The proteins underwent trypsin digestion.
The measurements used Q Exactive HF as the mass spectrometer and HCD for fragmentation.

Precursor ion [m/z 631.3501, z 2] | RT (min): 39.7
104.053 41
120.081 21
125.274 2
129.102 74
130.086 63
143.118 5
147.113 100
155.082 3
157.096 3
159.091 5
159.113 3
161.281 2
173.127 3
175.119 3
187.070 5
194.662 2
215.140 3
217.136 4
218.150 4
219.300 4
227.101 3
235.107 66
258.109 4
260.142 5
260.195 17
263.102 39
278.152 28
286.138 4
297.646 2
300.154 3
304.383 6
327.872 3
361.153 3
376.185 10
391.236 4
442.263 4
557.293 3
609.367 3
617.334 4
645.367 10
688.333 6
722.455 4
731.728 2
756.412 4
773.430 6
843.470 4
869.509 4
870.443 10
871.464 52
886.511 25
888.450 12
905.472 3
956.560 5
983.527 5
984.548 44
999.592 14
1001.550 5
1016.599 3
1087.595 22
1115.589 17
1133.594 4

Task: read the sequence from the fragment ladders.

The 2+ precursor ion, m/z 631.3501, has neutral mass 1260.686 Da.

Take water plus a proton (19.018) as the start and read the y series from the C-terminus:
y1 147.113: +128.095 = K
y2 278.152: +131.039 = M
y3 391.236: +113.084 = L/I
y5 617.334: +226.098 = a gap (could be E + P, in either order)
y6 773.430: +156.096 = R
y7 886.511: +113.081 = L/I
y8 999.592: +113.081 = L/I
Remainder from the last y ion to MH+: 262.10 = a gap (could be D + F, or M + M, in either order)

b ladder, read from the N-terminal end, beginning with a proton (1.007):
b2 263.102: +262.095 = a gap (could be D + F, or M + M, in either order)
b3 376.185: +113.083 = L/I
b5 645.367: +269.182 = a gap (could be L/I + R, in either order)
b7 871.464: +226.097 = a gap (could be E + P, in either order)
b8 984.548: +113.084 = L/I
b9 1115.589: +131.041 = M
Remainder from the last b ion to MH+ minus water: 128.09 = K

What the steps support is [262.095]LLR[226.097]LMK; they leave the rest open. I and L are not distinguished.

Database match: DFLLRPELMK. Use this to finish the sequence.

262.095 Da is DF, whose residues add up to 262.095.
226.097 Da is PE, whose residues add up to 226.095.
Whole peptide: calculated 1260.690 Da, measured 1260.686.

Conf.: high
Fragment annotation: 147.113 y1 | 129.102 y1-18 | 235.107 a2 | 130.086 y1-17 | 871.464 b7 | 984.548 b8 | 104.053 Imm-M | 263.102 b2 | 278.152 y2 | 886.511 y7 | 1087.595 a9 | 120.081 Imm-F | 1115.589 b9 | 999.592 y8 | 376.185 b3 | 645.367 b5 | 773.430 y6 | 260.142 y2-18 | 617.334 y5 | 391.236 y3 | 843.470 a7 | 227.101 internal PE